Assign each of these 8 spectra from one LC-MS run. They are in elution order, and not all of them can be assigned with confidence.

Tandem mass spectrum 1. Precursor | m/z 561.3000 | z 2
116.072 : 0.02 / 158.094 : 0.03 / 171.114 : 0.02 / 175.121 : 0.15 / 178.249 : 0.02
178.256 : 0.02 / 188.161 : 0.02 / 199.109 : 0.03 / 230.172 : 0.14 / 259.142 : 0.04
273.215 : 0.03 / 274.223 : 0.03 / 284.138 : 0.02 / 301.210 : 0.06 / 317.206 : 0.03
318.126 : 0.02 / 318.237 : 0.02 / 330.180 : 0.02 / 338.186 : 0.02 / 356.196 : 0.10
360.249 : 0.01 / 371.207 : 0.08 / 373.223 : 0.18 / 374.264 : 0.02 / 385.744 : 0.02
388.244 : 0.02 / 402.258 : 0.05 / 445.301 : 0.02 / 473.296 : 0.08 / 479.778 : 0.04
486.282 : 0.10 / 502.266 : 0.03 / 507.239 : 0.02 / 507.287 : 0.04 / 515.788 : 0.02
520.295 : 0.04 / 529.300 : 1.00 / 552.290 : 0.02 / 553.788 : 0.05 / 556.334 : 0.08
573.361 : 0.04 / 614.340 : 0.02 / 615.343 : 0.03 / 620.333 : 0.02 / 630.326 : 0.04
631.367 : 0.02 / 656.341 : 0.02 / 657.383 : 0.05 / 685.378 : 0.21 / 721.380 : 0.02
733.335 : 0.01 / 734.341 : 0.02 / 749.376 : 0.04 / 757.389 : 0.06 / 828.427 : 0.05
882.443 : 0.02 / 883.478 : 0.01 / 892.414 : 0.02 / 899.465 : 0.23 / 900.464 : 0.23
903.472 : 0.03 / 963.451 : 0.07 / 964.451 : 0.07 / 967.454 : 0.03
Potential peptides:
1. [TMT6plex]-ATAM[Oxidation]EPTR, 0.99
Ions assigned: parent-CH4SO^2 (529.30), b5-CH4SO (685.38), y3 (373.22), y1 (175.12), whole tag (230.17), y3-NH3 (356.20), b3 (473.30), b4-CH4SO (556.33), b1 (301.21), y7-CH4SO (757.39), b6-H2O (828.43), b2 (402.26), y2-NH3 (259.14), b5 (749.38), a1 (273.22), y1-NH3 (158.09), y4 (502.27), a3 (445.30), a2 (374.26), y6-CH4SO (656.34), a5 (721.38), b4 (620.33), parent-H2O^2 (552.29), b7-CH4SO (883.48)

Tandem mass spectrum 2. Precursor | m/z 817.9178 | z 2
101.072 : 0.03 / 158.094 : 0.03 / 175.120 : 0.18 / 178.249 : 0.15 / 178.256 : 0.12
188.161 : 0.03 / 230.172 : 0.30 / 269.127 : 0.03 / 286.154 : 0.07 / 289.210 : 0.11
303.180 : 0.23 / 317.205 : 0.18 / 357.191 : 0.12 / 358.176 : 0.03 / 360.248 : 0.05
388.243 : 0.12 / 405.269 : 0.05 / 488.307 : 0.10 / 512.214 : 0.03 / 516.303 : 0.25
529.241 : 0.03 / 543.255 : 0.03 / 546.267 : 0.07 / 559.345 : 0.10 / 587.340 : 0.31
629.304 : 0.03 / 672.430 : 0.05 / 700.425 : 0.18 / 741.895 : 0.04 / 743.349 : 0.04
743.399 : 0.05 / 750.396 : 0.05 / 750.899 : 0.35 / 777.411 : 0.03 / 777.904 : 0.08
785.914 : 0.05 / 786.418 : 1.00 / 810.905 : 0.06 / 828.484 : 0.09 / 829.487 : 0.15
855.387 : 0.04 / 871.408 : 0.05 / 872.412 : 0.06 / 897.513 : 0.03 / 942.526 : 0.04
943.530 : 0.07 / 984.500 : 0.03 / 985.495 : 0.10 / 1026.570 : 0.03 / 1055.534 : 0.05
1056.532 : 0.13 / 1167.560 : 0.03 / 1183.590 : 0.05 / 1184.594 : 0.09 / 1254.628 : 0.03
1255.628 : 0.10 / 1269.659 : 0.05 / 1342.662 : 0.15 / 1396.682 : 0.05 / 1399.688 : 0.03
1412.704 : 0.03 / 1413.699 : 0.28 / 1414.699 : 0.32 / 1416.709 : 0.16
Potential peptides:
1. [TMT6plex]-SAQAIQNM[Oxidation]NEQR, 0.99
Ions assigned: b4 (587.34), whole tag (230.17), b3 (516.30), y2 (303.18), b5 (700.43), y1 (175.12), b1 (317.21), b2 (388.24), a1 (289.21), a4 (559.35), a3 (488.31), b6 (828.48), y2-NH3 (286.15), y4 (546.27), y9-CH4SO (1055.53), parent-CH4SO^2 (785.91), y10-CH4SO (1183.59), a2 (360.25), a5 (672.43), y7-CH4SO (871.41), b7 (942.53), y6-CH4SO (743.35), y8-CH4SO (984.50), y11-CH4SO (1254.63), y1-NH3 (158.09), y5-CH4SO (629.30), y4-NH3 (529.24), imm. Q (101.07)

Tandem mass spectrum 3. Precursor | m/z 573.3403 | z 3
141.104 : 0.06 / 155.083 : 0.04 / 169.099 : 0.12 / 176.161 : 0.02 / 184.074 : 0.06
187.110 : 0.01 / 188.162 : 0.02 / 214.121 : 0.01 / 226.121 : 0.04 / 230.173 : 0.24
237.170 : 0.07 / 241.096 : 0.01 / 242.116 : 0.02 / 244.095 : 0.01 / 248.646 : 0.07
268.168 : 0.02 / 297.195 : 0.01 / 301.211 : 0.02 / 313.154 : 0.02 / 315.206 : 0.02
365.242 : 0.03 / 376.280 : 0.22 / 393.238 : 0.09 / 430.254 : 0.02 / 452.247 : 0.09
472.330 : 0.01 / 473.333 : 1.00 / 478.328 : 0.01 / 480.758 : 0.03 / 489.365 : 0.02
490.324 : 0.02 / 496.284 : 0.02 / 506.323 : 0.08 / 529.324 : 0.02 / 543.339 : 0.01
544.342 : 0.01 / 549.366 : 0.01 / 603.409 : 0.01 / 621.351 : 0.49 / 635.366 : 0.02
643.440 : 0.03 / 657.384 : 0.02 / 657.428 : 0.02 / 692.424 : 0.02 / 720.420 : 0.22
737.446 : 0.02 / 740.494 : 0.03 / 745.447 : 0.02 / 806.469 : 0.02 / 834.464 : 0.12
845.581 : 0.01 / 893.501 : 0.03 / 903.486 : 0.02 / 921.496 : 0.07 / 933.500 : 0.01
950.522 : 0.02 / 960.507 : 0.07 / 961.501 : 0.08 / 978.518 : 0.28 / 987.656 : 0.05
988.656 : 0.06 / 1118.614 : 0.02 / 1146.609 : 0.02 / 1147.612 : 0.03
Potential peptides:
1. [TMT6plex]-YLDVNSGPAVPK[TMT6plex], 0.99
Ions assigned: y2 (473.33), b3 (621.35), b7 (978.52), whole tag (230.17), b4 (720.42), y1 (376.28), b5 (834.46), internal-PA (169.10), b1 (393.24), b7-NH3 (961.50), b2 (506.32), y2^2 (237.17), b7-H2O (960.51), b6 (921.50), internal-PA-CO (141.10), internal-GPA (226.12), internal-GP (155.08), y5 (740.49), a6 (893.50), a1 (365.24), b9 13C (1147.61), y4 (643.44), b6-H2O (903.49), a4 (692.42), a7 (950.52), internal-PAV (268.17), internal-SGP (242.12), b9 (1146.61), a9 (1118.61), a5 (806.47), internal-SGPA (313.15), internal-VN (214.12), a2 (478.33)

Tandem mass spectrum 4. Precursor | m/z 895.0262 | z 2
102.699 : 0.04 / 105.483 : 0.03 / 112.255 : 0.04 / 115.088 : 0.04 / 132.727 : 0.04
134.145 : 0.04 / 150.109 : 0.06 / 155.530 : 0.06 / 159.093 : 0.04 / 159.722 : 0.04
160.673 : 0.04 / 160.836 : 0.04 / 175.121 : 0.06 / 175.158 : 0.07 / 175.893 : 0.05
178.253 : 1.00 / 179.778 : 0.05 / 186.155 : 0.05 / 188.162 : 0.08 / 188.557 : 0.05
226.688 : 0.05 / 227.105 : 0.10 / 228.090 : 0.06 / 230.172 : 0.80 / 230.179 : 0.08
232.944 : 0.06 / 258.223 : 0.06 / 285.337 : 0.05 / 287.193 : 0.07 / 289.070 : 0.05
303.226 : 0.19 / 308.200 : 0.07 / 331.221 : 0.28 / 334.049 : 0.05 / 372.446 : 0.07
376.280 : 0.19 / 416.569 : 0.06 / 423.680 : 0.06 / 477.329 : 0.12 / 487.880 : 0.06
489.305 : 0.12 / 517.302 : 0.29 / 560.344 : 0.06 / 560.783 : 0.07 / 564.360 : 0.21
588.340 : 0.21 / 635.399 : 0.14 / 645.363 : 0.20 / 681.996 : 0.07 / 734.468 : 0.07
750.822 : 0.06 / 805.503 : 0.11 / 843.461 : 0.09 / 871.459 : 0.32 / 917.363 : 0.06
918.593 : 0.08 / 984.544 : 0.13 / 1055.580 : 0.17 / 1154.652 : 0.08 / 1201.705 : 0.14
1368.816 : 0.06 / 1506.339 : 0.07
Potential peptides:
1. [TMT6plex]-TWAGPEIAVASTK[TMT6plex], 0.99
Ions assigned: whole tag (230.17), b6 (871.46), b2 (517.30), b1 (331.22), y3 (564.36), b3 (588.34), b4 (645.36), y1 (376.28), a1 (303.23), b8 (1055.58), y10 (1201.71), y4 (635.40), b7 (984.54), a2 (489.31), y2 (477.33), y6 (805.50), internal-PE (227.11), a6 (843.46), b9 (1154.65), y7 (918.59), y5 (734.47), a3 (560.34), imm. W (159.09)

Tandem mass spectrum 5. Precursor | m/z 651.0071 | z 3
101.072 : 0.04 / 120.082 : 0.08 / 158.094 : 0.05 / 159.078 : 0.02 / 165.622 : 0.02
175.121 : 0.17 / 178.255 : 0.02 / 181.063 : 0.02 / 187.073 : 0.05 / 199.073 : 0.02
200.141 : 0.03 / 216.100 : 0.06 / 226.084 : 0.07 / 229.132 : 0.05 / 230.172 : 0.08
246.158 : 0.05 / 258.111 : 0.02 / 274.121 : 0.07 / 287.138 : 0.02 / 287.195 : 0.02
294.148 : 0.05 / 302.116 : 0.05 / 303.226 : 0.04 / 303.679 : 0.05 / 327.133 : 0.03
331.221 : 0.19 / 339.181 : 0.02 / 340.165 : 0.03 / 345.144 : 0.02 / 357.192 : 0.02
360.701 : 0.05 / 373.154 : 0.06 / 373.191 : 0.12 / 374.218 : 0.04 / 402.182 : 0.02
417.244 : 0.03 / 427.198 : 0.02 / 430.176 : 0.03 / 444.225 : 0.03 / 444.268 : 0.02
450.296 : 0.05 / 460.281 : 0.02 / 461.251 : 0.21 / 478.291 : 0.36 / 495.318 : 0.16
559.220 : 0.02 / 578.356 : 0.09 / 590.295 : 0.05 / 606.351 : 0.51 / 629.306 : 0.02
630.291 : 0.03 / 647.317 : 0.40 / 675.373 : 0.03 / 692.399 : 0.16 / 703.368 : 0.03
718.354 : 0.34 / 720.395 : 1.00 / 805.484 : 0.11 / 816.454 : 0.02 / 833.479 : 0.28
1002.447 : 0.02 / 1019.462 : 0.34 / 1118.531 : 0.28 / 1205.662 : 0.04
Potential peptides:
1. [TMT6plex]-TFQNLVN[Ammonia-loss]GFAGESQAR, 0.70
Ions assigned: b4 (720.40), b3 (606.35), y6 (647.32), b2 (478.29), y7 (718.35), y10 (1019.46), y11 (1118.53), b5 (833.48), y4 (461.25), b1 (331.22), y1 (175.12), a4 (692.40), a5 (805.48), a3 (578.36), whole tag (230.17), imm. F (120.08), internal-SQ (216.10), internal-N[Ammonia-loss]GFA (373.15), y1-NH3 (158.09), a2 (450.30), y2-NH3 (229.13), y5 (590.30), internal-GE (187.07), internal-N[Ammonia-loss]GF (302.12), y2 (246.16), imm. Q (101.07), a1 (303.23), y3 (374.22), y4-NH3 (444.23), b4-NH3 (703.37), y6-NH3 (630.29), internal-ESQ-H2O (327.13), b5-NH3 (816.45), y3-NH3 (357.19), internal-AGE (258.11), y5-NH3^2 (287.14), internal-ESQ (345.14), internal-GE-CO (159.08), b2-H2O (460.28), y6-H2O (629.31)

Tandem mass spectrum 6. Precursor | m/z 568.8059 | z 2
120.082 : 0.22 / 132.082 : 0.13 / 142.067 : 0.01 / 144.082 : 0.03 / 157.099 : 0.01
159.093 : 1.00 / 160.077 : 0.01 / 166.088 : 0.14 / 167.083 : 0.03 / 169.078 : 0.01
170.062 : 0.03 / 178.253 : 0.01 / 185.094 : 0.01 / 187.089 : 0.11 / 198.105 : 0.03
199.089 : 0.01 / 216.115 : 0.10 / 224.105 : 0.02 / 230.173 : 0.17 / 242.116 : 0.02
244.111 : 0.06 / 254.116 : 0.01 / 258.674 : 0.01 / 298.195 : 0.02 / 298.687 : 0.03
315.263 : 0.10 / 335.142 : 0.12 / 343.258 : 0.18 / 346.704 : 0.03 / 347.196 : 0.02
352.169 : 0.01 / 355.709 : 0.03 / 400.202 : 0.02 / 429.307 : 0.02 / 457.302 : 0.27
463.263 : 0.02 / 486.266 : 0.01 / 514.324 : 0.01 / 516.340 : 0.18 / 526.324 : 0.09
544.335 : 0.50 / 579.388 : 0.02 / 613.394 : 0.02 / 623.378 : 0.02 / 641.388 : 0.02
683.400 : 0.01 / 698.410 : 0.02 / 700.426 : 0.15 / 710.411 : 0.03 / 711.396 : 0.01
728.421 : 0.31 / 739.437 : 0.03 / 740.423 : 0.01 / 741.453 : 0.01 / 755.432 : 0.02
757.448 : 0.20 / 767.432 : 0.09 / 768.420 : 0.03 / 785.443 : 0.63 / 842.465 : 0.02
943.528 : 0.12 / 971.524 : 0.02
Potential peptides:
1. [TMT6plex]-INSPSGWF, 0.99
Ions assigned: imm. W (159.09), b6 (785.44), b3 (544.34), b5 (728.42), b2 (457.30), imm. F (120.08), a6 (757.45), a3 (516.34), b1 (343.26), whole tag (230.17), a5 (700.43), y1 (166.09), a7 (943.53), a1 (315.26), internal-GW-CO (216.12), b6-H2O (767.43), b3-H2O (526.32), internal-GW (244.11), b5-H2O (710.41), b6-NH3 (768.42), internal-SP-H2O (167.08), a2 (429.31), b7 (971.52), a4 (613.39), internal-PSG-H2O (224.11), b4 (641.39), b4-H2O (623.38), internal-PSG (242.12), internal-SP (185.09), b5-NH3 (711.40), y2 (352.17), internal-SP-CO (157.10)

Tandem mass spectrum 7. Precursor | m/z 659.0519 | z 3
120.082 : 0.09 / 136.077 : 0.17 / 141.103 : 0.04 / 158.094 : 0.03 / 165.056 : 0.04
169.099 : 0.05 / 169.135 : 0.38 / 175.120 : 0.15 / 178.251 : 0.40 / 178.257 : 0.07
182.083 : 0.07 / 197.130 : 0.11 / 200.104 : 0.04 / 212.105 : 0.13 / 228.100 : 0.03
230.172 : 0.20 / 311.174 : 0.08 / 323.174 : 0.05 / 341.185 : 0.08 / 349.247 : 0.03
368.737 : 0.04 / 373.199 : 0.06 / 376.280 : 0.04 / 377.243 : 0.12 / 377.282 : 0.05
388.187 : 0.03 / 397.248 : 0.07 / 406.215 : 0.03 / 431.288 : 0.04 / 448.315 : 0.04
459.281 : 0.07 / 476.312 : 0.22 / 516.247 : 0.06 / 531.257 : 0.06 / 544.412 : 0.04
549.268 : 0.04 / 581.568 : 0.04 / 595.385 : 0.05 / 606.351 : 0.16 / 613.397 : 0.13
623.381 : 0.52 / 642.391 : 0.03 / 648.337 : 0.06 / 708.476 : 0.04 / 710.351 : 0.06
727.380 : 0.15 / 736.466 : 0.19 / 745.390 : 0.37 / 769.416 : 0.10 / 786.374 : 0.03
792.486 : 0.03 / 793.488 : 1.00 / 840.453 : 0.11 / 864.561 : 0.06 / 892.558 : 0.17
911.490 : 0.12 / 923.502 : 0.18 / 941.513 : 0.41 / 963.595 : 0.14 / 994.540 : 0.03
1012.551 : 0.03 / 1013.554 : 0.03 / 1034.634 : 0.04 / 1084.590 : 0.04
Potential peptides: no confident match

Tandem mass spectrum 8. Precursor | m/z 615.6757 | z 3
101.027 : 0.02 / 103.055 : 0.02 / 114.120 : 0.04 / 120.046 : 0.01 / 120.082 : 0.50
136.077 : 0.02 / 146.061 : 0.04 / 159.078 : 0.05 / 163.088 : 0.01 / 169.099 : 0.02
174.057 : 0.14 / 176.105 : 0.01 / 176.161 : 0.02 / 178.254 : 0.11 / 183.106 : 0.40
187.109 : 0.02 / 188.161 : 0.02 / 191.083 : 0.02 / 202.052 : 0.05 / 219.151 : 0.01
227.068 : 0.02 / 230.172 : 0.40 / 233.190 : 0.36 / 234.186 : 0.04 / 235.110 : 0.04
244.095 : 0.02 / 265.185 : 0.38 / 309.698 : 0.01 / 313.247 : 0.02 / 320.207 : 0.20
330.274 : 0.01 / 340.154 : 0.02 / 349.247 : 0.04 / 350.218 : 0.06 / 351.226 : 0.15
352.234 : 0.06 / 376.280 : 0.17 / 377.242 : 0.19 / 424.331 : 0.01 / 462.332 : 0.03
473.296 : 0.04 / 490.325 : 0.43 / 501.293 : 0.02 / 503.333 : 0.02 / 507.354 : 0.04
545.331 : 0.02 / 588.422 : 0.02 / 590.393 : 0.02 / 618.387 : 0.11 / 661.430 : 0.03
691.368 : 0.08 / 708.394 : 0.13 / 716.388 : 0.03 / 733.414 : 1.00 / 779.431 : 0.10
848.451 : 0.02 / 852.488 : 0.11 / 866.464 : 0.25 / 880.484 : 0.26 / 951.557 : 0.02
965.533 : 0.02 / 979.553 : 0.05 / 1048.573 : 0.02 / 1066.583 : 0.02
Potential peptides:
1. [TMT6plex]-FLQDFVSAW[Dioxidation]NK[TMT6plex], 0.90
Ions assigned: b4 (733.41), imm. F (120.08), b2 (490.33), whole tag (230.17), b5 (880.48), y5 (866.46), b1 (377.24), y1 (376.28), y3 (708.39), b3 (618.39), a5 (852.49), y4 (779.43), y3-NH3 (691.37), internal-SA (159.08), b6 (979.55), y2-NH3 (473.30), a1 (349.25), a2 (462.33), b4-NH3 (716.39), a6 (951.56), a3 (590.39), internal-QD (244.10), b7-H2O (1048.57), b7 (1066.58), y5-H2O (848.45), internal-VS-H2O (169.10), y6 (965.53), internal-VS (187.11)

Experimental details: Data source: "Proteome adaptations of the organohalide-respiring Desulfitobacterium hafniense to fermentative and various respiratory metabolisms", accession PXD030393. Material from Desulfitobacterium hafniense DCB-2 was analysed. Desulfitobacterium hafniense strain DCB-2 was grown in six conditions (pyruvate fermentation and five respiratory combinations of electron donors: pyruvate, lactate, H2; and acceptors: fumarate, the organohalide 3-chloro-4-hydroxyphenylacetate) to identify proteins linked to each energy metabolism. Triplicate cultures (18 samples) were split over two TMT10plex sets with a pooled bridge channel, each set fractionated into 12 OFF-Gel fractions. Cell pellets sonicated, SDS-solubilised, FASP digestion with Lys-C/trypsin, TMT10plex labelling, pooled, OFF-Gel fractionation into 12 fractions; nano RP C18 LC on Orbitrap Fusion Lumos, top-speed DDA with HCD. Sample details: strain: DCB-2; material: cells; extract: OFF-Gel peptide fraction; fraction: 07. Digestion protease: trypsin. Instrument and fragmentation method: Orbitrap Fusion Lumos, HCD.